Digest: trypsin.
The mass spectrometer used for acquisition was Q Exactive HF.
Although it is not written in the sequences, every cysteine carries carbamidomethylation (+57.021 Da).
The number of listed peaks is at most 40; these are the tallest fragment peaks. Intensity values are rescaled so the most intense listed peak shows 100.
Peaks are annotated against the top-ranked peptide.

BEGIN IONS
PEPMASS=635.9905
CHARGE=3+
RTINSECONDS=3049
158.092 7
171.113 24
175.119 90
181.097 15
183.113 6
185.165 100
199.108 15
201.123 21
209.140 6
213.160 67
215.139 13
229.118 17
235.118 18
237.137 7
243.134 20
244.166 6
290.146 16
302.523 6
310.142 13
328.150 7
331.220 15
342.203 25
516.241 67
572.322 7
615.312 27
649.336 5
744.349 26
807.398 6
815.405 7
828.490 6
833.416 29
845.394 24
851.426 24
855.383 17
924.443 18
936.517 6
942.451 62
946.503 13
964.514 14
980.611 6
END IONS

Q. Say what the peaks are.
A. 158.092: y1-NH3; 171.113: int PT-CO; 175.119: y1; 181.097: int PT-H2O; 199.108: int PT; 201.123: int EV-CO; 209.140: int HV-CO; 215.139: int TL; 229.118: int EV; 235.118: int PH; 237.137: int HV; 290.146: y2; 310.142: int PTE-H2O; 328.150: int PTE; 516.241: y4; 615.312: y5; 649.336: b6; 744.349: y6; 833.416: b8-H2O; 845.394: y7; 851.426: b8; 924.443: y8-H2O; 936.517: a9; 942.451: y8; 946.503: b9-H2O; 964.514: b9

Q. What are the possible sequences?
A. LPHVSDTTLPTEVPEDR (near certain)

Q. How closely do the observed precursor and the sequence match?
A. The calculated m/z is 635.9899, so the error is +0.9 ppm.

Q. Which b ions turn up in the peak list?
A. b6, b8 and b9.

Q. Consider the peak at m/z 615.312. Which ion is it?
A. The ion y5 gives the peak at m/z 615.312; it corresponds to the last 5 residues (VPEDR), charge 1+.

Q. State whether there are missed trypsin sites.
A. None present.